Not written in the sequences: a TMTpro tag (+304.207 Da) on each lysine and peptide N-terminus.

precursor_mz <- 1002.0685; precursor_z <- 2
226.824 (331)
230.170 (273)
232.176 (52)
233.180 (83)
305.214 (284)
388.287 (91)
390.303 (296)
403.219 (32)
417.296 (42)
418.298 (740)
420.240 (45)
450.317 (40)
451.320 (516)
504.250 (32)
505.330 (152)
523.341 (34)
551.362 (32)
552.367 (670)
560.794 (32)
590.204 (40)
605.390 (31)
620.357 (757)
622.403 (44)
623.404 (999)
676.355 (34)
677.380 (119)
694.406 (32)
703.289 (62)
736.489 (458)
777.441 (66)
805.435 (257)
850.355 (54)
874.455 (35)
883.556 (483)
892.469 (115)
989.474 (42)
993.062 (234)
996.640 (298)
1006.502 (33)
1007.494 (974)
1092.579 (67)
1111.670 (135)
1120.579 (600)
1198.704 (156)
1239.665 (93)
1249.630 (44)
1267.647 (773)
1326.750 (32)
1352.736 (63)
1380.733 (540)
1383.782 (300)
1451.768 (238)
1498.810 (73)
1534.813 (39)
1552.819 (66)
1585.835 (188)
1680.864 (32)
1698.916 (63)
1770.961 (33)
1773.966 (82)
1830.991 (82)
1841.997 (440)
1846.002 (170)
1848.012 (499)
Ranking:
1. ISDGQSDIFIATK (prob. 99%)
PTMs: only the fixed ones | Calculated mass: 2002.1232 Da | Mass error: -0.4 ppm | Bond coverage: 12 of 12 | From protein: DNA gyrase subunit A (gyrA, Q6MRR7) | Position in protein: 654-666 | Taxon: Bdellovibrio bacteriovorus | Neutral mass: 2002.122 Da | Stretches of unproven order: none
Fragment annotation: 451.32 [y1+]; 552.37 [y2+]; 623.40 [y3+]; 736.49 [y4+]; 883.56 [y5+]; 996.64 [y6+]; 1111.67 [y7+]; 1198.70 [y8+]; 1326.75 [y9+]; 1383.78 [y10+]; 1498.81 [y11+]; 1585.84 [y12+]; 418.30 [b1+]; 505.33 [b2+]; 620.36 [b3+]; 677.38 [b4+]; 805.44 [b5+]; 892.47 [b6+]; 1007.49 [b7+]; 1120.58 [b8+]; 1267.65 [b9+]; 1380.73 [b10+]; 1451.77 [b11+]; 1552.82 [b12+]; 605.39 [y3-H2O+]; 874.46 [b6-H2O+]; 1249.63 [b9-H2O+]; 1534.81 [b12-H2O+]; 390.30 [a1+]; 777.44 [a5+]; 1092.58 [a8+]; 1352.74 [a10+]; 993.06 [p-H2O++]; 305.21 [tag ion]

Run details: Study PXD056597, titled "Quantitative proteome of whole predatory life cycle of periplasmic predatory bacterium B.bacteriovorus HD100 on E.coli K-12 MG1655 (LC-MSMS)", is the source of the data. Sample origin: Bdellovibrio bacteriovorus HD100. Protease for the digest: trypsin. The instrument used was Orbitrap Fusion Lumos.